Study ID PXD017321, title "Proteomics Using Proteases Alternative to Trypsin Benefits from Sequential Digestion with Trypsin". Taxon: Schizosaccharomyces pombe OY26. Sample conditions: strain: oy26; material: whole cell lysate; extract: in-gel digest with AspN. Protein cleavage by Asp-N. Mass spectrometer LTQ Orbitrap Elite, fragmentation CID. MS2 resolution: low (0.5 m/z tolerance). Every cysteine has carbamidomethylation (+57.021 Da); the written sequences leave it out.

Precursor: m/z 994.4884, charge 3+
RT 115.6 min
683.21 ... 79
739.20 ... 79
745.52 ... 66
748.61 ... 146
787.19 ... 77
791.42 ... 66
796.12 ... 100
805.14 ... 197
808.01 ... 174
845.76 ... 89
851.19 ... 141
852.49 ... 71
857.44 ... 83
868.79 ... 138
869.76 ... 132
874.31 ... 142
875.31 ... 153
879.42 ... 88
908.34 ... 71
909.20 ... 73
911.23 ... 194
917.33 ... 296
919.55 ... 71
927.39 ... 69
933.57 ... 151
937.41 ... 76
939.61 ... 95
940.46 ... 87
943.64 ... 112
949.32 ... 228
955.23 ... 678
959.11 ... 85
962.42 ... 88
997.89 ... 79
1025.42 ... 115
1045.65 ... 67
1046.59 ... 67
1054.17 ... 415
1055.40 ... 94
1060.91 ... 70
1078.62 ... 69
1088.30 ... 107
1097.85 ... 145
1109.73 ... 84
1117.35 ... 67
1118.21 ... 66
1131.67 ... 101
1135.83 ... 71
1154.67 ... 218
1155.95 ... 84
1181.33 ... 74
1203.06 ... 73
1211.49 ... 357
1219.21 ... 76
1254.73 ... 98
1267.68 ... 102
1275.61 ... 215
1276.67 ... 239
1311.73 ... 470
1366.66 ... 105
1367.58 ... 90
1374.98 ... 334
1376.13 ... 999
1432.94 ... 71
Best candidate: DTKNRYCGQLQMIQEQISNLEAQIT (high)
Mods: only the fixed ones | Formula: C124H205N37O44S2 | Precursor error: +1.7 ppm | Matched intensity: 38% | From protein: Keratin, type I cytoskeletal 9 (KRT9, P35527) | Protein positions: 400-424 | Taxon: Homo sapiens | Observed mass: 2980.443 Da
Assigned peaks: 875.31 is y(8) | 748.61 is b(12)²⁺ | 805.14 is b(13)²⁺ | 933.57 is b(15)²⁺ | 1054.17 is b(17)²⁺ | 1097.85 is b(18)²⁺ | 1154.67 is b(19)²⁺ | 1211.49 is b(20)²⁺ | 808.01 is b(20)³⁺ | 1275.61 is b(21)²⁺ | 1374.98 is b(23)²⁺ | 917.33 is b(23)³⁺ | 955.23 is b(24)³⁺ | 857.44 is y(8)-H2O | 796.12 is b(13)-H2O²⁺